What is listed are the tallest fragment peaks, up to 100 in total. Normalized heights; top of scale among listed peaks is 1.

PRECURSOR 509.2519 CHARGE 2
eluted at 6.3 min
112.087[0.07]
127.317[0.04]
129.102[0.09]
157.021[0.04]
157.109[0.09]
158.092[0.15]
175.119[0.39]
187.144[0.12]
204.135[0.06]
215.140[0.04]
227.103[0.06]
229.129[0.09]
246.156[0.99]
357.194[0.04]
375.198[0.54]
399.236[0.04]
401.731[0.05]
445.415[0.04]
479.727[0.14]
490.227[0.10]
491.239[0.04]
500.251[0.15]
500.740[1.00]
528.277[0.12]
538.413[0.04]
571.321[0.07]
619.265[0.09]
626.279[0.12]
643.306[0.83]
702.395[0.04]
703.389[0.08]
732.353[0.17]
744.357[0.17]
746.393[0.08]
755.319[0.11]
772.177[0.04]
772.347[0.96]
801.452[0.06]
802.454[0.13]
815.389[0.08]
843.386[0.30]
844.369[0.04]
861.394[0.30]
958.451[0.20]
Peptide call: RELEDEAR (confidence 99%)
Mods: none | Molecular formula: C40H68N14O17 | Calculated mass: 1016.4887 Da | Error: +0.6 ppm | Matched intensity: 82% | Backbone bonds with an ion: 7 of 7 | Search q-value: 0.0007 | Precursor neutral mass: 1016.489 Da | Termini: one end was not made by the enzyme
Fragment assignments: imm. R-NH3 at 112.087 | y1-H2O at 157.109 | y1-NH3 at 158.092 | y1 at 175.119 | y2-NH3 at 229.129 | y2 at 246.156 | y3 at 375.198 | b3 at 399.236 | y4 at 490.227 | precursor-H2O(2+) at 500.251 | precursor-NH3(2+) at 500.740 | b4 at 528.277 | y5 at 619.265 | b5-NH3 at 626.279 | b5 at 643.306 | y6 at 732.353 | a6 at 744.357 | b6-NH3 at 755.319 | b6 at 772.347 | a7 at 815.389 | b7 at 843.386 | y7-NH3 at 844.369 | y7 at 861.394

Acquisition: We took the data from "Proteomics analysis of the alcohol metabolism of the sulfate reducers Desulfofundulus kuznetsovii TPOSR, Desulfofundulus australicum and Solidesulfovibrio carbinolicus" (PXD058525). Sample conditions: organism: Desulfofundulus kuznetsovii; strain: TPOSR; material: cells; genotype: wild type; treatment: electron donor: butanol; dose: 5 mM; medium: sulfate basal medium with cobalt and vitamin B12; time: mid-exponential phase; setting: 55 °C. The proteins were cleaved with trypsin. Recorded with HCD fragmentation (instrument: Orbitrap Exploris 480).